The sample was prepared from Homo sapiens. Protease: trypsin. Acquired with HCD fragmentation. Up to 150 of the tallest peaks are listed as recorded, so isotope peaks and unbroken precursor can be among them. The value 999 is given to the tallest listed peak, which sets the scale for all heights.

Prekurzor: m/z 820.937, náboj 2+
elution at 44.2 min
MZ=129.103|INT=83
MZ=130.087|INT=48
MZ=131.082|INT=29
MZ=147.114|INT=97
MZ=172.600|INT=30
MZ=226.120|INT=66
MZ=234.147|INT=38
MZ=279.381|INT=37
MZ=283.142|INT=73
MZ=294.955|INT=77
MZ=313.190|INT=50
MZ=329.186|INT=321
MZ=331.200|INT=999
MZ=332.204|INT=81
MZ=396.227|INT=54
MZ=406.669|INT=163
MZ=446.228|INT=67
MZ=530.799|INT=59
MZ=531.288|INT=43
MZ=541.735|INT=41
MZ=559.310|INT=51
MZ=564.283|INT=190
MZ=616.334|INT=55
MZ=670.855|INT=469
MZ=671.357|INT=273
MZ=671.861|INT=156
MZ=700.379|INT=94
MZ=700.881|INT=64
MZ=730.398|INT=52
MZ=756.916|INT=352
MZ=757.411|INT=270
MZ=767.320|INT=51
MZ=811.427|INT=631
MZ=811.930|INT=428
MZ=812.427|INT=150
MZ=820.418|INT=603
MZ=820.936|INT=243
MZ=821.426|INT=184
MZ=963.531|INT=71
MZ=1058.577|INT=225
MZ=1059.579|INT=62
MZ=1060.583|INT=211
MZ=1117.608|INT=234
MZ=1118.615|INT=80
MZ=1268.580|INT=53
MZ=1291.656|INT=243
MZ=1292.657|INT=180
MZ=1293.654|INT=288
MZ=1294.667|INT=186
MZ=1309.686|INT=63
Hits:
1) QLGPQGPPHLVADPSK (confidence 0.90)
Calculated monoisotopic mass: 1639.8682 Da
Backbone bonds with an ion: 11 of 15
Protein: Gastrin (GAST, P01350)
Protein's organism: Homo sapiens
Peak labels: 129.103 y1-18; 130.087 y1-17; 147.114 y1; 226.120 int. PQ; 234.147 y2; 283.142 int. GPQ; 313.190 y3-18; 331.200 y3; 332.204 y3 iso1; 396.227 b4; 446.228 y4; 530.799 y10^2+; 559.310 y11^2+; 564.283 b6-17; 616.334 y6; 700.379 y14^2+; 700.881 y14^2+ iso1; 756.916 y15^2+; 963.531 y9; 1060.583 y10; 1117.608 y11; 1118.615 y11 iso1